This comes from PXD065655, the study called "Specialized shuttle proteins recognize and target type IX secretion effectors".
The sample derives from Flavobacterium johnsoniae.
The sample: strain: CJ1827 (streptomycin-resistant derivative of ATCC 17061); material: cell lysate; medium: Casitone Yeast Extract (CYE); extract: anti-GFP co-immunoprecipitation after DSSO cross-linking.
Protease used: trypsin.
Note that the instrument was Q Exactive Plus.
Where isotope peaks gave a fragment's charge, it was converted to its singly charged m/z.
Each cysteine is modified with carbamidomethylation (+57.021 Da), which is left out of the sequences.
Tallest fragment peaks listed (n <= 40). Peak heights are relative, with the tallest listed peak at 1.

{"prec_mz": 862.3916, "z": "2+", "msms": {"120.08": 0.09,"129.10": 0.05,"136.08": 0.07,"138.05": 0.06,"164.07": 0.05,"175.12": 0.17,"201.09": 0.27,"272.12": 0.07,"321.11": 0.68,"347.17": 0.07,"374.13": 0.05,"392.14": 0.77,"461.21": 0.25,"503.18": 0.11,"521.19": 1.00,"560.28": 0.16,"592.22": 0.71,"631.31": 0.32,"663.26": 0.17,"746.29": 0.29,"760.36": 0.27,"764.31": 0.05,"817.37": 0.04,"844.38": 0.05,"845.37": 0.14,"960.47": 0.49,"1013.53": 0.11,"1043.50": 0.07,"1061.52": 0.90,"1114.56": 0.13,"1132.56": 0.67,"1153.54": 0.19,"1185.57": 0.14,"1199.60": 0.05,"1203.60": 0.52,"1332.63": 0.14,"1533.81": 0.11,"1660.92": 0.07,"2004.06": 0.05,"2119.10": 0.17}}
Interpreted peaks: 175.12: y1, 347.17: y3, 461.21: y4, 560.28: y5, 631.31: y6, 760.36: y7, 960.47: y9, 1061.52: y10, 1132.56: y11, 1203.60: y12, 1332.63: y13, 321.11: b2, 392.14: b3, 521.19: b4, 592.22: b5, 663.26: b6, 764.31: b7, 844.38: y8-NH3, 1043.50: y10-H2O, 1114.56: y11-H2O, 1185.57: y12-H2O, 374.13: b3-H2O, 503.18: b4-H2O, 746.29: b7-H2O, 845.37: b8-H2O, 164.07: a1, 201.09: int. EA, 272.12: int. AEA, 136.08: Imm-Y
Top candidate: [Formyl]-YEAEAATVTEAVNGDR, 0.90
Mods: formylation on the N-terminus
Elemental formula: C71H110N20O30
Calculated monoisotopic mass: 1722.7697 Da
Error: -0.6 ppm
Intensity explained: 90%
Backbone bonds with an ion: 12 of 15
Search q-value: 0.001